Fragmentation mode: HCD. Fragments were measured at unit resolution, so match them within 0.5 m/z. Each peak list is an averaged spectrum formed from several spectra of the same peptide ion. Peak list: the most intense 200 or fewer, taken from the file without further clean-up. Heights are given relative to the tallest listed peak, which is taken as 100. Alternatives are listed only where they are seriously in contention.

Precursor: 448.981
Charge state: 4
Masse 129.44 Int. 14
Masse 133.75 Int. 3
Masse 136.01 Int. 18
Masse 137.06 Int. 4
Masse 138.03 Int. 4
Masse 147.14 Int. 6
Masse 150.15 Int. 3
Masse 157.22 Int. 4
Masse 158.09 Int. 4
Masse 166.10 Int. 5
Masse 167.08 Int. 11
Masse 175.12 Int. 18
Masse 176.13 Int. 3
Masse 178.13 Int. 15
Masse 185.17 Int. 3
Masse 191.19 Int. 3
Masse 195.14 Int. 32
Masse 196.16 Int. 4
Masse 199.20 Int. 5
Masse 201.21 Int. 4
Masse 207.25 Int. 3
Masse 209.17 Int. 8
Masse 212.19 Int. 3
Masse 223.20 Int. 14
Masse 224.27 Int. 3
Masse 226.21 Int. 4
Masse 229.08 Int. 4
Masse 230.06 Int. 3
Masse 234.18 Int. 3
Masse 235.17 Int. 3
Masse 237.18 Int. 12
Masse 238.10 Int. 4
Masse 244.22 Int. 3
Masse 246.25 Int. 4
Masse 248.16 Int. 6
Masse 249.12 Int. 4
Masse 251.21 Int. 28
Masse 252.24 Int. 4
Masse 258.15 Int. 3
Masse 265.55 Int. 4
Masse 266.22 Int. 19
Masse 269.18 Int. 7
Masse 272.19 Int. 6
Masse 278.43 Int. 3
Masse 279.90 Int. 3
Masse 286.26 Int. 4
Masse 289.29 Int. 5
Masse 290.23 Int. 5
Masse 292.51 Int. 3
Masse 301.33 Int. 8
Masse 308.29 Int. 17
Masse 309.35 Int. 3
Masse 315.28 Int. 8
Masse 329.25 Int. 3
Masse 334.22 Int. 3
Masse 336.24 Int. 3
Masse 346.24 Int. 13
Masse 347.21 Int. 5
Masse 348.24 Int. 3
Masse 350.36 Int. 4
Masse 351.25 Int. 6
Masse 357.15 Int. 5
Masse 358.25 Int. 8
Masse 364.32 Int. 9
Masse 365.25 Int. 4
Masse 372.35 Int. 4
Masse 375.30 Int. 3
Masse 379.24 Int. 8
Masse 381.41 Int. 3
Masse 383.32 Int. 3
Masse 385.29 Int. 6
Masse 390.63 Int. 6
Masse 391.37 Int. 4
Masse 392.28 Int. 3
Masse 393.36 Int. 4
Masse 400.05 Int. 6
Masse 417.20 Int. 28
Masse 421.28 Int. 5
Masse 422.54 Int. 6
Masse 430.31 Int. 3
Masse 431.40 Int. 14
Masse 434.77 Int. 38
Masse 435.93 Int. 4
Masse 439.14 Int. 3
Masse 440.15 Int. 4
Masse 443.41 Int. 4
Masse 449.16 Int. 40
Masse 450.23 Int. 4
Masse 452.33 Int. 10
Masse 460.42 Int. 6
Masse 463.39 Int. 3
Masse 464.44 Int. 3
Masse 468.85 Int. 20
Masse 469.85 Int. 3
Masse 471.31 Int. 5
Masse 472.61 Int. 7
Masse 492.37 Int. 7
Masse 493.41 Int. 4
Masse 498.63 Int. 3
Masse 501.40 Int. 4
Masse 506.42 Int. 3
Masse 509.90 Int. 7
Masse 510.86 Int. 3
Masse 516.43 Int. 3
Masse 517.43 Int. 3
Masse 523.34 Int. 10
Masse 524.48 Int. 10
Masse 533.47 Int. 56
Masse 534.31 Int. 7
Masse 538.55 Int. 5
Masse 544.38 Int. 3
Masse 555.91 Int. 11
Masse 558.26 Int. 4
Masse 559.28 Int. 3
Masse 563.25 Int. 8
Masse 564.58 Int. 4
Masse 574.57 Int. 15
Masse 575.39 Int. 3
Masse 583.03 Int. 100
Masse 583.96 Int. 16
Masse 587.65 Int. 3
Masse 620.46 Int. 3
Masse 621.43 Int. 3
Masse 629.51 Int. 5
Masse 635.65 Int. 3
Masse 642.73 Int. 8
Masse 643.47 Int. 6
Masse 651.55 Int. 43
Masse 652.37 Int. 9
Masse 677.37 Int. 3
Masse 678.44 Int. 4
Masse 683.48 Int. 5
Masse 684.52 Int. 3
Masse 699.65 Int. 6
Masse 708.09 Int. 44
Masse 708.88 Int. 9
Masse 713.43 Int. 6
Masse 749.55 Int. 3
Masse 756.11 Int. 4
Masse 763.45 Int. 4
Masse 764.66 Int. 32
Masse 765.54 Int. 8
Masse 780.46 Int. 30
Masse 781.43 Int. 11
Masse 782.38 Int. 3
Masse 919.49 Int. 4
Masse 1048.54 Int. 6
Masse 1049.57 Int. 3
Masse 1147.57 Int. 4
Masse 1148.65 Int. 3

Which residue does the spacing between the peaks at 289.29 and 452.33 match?
Subtraction gives 163.04, which matches the residue mass of tyrosine (Y) (163.06).

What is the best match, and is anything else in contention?
AGHLLHVERPC[Carbamidomethyl]AYNR
Est. probability: 99%

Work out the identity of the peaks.
immonium Y = 136.01, y1 = 175.12, b3 = 266.22, y2 = 289.29, b4 = 379.24, y10^3+ = 434.77, y3 = 452.33, y7^2+ = 468.85, b5 = 492.37, y4 = 523.34, y8-H2O^2+ = 524.48, y8^2+ = 533.47, b10^2+ or y13^3+ = 555.91, y9^2+ = 583.03, b6 = 629.51, y10^2+ = 651.55, y11^2+ = 708.09, y12^2+ = 764.66, y6 = 780.46, y6 M+1 = 781.43

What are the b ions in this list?
b3, b4, b5 and b6.

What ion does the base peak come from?
The ion observed at m/z 583.03 is y9^2+. It represents the last 9 residues (VERPCAYNR), charge 2+.